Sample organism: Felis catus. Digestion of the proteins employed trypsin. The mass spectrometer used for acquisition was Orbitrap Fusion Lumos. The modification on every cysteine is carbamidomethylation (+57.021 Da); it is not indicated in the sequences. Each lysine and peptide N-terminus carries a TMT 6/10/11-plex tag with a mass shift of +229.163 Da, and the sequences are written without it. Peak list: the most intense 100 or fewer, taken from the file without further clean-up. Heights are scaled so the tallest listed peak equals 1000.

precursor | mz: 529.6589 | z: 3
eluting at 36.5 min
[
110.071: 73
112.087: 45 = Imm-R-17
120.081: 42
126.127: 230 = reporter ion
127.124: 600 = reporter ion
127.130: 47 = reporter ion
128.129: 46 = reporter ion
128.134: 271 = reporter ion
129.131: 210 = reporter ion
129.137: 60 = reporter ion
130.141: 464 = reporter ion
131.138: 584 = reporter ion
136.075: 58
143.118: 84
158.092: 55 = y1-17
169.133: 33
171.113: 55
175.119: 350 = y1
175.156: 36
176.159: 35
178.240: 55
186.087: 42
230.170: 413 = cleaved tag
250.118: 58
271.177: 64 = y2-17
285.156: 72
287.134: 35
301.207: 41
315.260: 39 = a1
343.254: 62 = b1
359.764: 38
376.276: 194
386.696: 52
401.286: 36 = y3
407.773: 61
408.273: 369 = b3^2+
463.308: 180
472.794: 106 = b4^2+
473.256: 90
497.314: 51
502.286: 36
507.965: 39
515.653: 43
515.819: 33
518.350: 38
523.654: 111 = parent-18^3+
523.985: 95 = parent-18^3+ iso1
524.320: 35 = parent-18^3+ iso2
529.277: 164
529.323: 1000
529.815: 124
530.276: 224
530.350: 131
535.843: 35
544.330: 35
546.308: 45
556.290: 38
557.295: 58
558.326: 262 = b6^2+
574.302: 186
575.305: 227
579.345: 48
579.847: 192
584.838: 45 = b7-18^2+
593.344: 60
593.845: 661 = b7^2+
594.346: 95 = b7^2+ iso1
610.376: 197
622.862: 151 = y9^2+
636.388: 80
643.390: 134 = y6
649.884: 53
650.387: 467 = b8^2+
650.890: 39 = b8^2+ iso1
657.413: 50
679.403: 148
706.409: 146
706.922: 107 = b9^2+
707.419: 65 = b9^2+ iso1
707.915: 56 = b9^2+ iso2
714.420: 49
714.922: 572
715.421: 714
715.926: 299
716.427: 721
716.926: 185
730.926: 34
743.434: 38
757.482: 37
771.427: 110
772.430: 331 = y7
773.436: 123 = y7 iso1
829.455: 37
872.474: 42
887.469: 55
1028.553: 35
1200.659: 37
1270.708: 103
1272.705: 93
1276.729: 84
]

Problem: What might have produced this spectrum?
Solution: LKDENGALIR
Probability correct: 99%

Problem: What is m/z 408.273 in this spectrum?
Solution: m/z 408.273 is identified as b3^2+, representing the first 3 residues (LKD), charge 2+.

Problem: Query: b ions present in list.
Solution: b1, b3, b4, b6, b7, b8 and b9.